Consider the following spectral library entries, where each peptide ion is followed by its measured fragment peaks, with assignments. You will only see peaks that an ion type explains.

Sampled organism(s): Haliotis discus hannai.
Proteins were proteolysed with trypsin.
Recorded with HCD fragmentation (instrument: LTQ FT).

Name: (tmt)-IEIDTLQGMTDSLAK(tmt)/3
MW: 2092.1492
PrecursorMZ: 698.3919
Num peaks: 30
186.087 10 int. QG
189.069 5 int. GM
217.082 6 int. DT
230.170 100 intact tag
233.095 4 int. MT
242.150 4 int. LQ
272.191 8 y3-NH3(2+)
290.116 4 int. GMT
315.259 8 a1
317.128 4 int. QGM
343.254 15 b1
376.275 78 y1
447.312 100 y2
472.297 19 b2
560.396 19 y3
585.380 15 b3
629.418 22 y4-H2O
647.428 26 y4
700.407 44 b4
762.455 15 y5
773.461 5 a5
783.443 22 b5-H2O
801.454 62 b5
863.502 14 y6
886.548 6 a6
896.529 8 b6-H2O
914.539 23 b6
1042.598 13 b7
1051.568 6 y8
1099.618 17 b8
ID confidence: very high